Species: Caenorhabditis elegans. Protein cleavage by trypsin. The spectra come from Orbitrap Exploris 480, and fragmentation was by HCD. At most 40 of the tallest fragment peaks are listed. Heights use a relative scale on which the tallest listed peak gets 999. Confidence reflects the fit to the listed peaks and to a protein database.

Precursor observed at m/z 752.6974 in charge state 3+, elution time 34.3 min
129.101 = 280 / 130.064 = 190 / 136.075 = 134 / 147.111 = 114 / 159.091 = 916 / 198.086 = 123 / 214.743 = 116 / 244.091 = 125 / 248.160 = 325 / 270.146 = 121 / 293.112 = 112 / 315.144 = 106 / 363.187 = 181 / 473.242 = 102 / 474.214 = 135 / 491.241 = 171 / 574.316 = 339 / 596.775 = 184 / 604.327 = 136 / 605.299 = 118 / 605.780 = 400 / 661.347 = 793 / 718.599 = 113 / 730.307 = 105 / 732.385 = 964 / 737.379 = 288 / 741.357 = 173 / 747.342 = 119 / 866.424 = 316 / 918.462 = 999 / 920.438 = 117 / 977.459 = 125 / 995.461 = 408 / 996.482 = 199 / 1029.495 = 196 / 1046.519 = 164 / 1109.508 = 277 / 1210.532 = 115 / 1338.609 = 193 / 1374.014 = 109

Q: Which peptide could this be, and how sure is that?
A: KASSSIYEENTQWAGIQDTK
Assignment confidence: 99%

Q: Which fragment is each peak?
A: 147.111 is y1, 248.160 is y2, 363.187 is y3, 491.241 is y4, 604.327 is y5, 661.347 is y6, 732.385 is y7, 918.462 is y8, 1046.519 is y9, 574.316 is b6, 737.379 is b7, 866.424 is b8, 995.461 is b9, 1109.508 is b10, 605.780 is b11(2+), 1338.609 is b12, 129.101 is y1-18, 474.214 is y4-17, 1029.495 is y9-17, 270.146 is b3-17, 977.459 is b9-18, 596.775 is b11-18(2+), 244.091 is internal EN, 293.112 is internal YE, 315.144 is internal QW, 136.075 is immonium Y, 159.091 is immonium W

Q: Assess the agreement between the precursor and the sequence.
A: The theoretical m/z is 752.6975, which gives an error of -0.1 ppm.

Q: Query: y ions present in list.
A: y1, y2, y3, y4, y5, y6, y7, y8 and y9.

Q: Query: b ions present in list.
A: b6, b7, b8, b9, b10, b11 and b12.

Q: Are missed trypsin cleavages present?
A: The missed-cleavage count is 1, with no cut after K1.